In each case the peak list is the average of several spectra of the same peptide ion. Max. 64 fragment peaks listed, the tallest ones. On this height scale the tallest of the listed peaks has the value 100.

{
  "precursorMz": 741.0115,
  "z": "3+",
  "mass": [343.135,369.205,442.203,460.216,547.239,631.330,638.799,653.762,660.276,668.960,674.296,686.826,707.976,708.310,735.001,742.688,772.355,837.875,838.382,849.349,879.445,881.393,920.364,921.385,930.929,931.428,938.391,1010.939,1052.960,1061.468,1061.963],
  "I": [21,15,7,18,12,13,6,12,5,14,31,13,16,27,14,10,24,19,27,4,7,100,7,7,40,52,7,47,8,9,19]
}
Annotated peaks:
m/z 631.330: y_6
m/z 879.445: y_8
m/z 686.826: y_12^2
m/z 772.355: y_14^2
m/z 837.875: y_15^2
m/z 881.393: y_16^2
m/z 930.929: y_17^2
m/z 1010.939: y_18^2
m/z 674.296: y_18^3
m/z 1061.468: y_19^2
m/z 707.976: y_19^3
m/z 460.216: b_4
m/z 547.239: b_5
m/z 849.349: b_8
m/z 1052.960: y_19-NH3^2
m/z 343.135: b_3-H2O
m/z 442.203: b_4-H2O
m/z 660.276: b_6-H2O
m/z 735.001: p-H2O^3
m/z 708.310: y_19^3+i
m/z 838.382: y_15^2+i
m/z 931.428: y_17^2+i
m/z 1061.963: y_19^2+i
Best candidate: VTC[+57.0215]VSMGNPHC[+57.0215]VTFGANELK - high
Mods: carbamidomethylation on C3 and carbamidomethylation on C11
Molecular formula: C93H149N27O30S3
Theoretical neutral mass: 2220.0126 Da
Share of listed intensity explained: 87%
Order not fixed by the main ion series: G7-N8, P9-V12, T13-F14, G15-K20

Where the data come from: Sample origin: Zea mays. Tandem mass spectra were obtained by CID.